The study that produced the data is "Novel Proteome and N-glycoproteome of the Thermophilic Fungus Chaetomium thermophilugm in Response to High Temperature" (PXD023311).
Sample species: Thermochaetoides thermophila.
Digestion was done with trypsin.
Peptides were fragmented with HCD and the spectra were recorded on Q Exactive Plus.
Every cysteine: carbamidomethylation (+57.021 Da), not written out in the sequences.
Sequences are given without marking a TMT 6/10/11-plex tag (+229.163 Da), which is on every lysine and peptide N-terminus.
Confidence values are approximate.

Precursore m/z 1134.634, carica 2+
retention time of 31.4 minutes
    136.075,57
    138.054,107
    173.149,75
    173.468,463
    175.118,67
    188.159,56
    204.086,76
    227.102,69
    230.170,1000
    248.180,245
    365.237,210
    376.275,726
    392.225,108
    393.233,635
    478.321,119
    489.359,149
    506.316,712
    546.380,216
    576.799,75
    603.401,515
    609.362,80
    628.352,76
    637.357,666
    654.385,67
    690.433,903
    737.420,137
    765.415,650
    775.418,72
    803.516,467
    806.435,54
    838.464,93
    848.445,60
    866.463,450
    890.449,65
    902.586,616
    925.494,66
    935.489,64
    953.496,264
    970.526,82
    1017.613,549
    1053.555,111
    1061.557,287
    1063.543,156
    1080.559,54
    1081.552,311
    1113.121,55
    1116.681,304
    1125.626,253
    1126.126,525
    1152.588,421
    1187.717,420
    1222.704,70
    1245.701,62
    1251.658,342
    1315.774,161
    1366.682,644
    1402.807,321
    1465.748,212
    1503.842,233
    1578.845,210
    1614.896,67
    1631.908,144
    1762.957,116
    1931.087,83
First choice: YLMQTSQAVDVISGGIK 99%
Matched intensity: 86%
Cleavages seen: 16 of 16
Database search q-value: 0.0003
Source protein: Peptidase M20 dimerisation domain-containing protein (CTHT_0031810, G0S4V5)
Residues: 405-421
Fragment annotation: imm(Y) 136.075 | intact tag 230.170 | a1 365.237 | y1 376.275 | b1 393.233 | a2 478.321 | y2 489.359 | b2 506.316 | y3 546.380 | y4 603.401 | a3 609.362 | b3 637.357 | y5 690.433 | a4 737.420 | b4 765.415 | y6 803.516 | a5 838.464 | b5-H2O 848.445 | b5 866.463 | y7 902.586 | a6 925.494 | b6-H2O 935.489 | b6 953.496 | y8 1017.613 | a7 1053.555 | b7-H2O 1063.543 | b7 1081.552 | y9 1116.681 | prec-H2O(2+) 1125.626 | prec-NH3(2+) 1126.126 | b8 1152.588 | y10 1187.717 | b9 1251.658 | y11 1315.774 | b10 1366.682 | y12 1402.807 | b11 1465.748 | y13 1503.842 | b12 1578.845 | y14-NH3 1614.896 | y14 1631.908 | y15 1762.957